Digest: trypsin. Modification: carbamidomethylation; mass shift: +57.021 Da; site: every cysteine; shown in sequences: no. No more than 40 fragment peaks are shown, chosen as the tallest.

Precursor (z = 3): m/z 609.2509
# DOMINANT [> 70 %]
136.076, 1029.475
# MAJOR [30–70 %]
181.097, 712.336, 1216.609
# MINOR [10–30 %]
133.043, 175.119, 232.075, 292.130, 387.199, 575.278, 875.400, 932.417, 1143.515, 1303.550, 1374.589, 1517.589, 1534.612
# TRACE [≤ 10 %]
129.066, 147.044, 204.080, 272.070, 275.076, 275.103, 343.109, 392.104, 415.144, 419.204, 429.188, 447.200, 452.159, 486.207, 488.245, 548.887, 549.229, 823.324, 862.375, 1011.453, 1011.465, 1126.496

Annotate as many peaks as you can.
m/z 175.119: y1
m/z 387.199: y3
m/z 488.245: y4
m/z 575.278: y5
m/z 712.336: y6
m/z 875.400: y7
m/z 932.417: y8
m/z 1029.475: y9
m/z 1143.515: y10
m/z 1303.550: y11
m/z 1374.589: y12
m/z 1534.612: y13
m/z 292.130: b2
m/z 452.159: b3
m/z 1011.465: y9-H2O
m/z 1126.496: y10-NH3
m/z 1517.589: y13-NH3
m/z 823.324: y14-NH3++
m/z 275.103: b2-NH3
m/z 204.080: int CA-CO
m/z 232.075: int CA
m/z 392.104: int CAC
m/z 133.043: imm(C(cam))
m/z 136.076: imm(Y)

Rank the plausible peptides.
YQCACNPGYHSTPDR
Certainty: 0.99

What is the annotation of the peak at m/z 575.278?
Assignment for m/z 575.278: y5, i.e. the last 5 residues (STPDR), charge 1+.